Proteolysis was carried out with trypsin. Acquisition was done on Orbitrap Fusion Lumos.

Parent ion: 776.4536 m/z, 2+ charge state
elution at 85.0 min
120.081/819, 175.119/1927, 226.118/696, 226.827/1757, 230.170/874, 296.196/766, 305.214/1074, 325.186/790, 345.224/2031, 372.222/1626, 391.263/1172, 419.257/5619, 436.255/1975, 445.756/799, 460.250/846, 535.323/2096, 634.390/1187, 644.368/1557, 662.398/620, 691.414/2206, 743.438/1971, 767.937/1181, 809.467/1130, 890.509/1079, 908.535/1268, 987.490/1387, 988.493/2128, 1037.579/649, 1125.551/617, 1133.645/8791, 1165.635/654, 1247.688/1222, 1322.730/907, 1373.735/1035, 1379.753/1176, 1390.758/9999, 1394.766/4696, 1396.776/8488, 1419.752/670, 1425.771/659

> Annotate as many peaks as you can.
175.119 [y(1)+ +R] | 662.398 [y(5)+] | 809.467 [y(6)+ +F] | 908.535 [y(7)+ +V] | 1133.645 [y(9)+ +PQ] | 419.257 [b(1)+ +[+304.2071]-N] | 644.368 [b(3)+ +PQ] | 743.438 [b(4)+ +V] | 890.509 [b(5)+ +F] | 1037.579 [b(6)+ +F] | 1165.635 [b(7)+ +Q] | 391.263 [a(1)+] | 767.937 [prec-NH3++] | 325.186 [PQV internal] | 120.081 [imm(F)] | 305.214 [intact tag]

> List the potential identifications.
1) [+304.2071]-NPQVFFQVLR (prob. 99%)

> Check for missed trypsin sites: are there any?
Count: 0.

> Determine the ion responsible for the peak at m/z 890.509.
The signal at m/z 890.509 corresponds to b(5)+, namely the first 5 residues (NPQVF), charge 1+.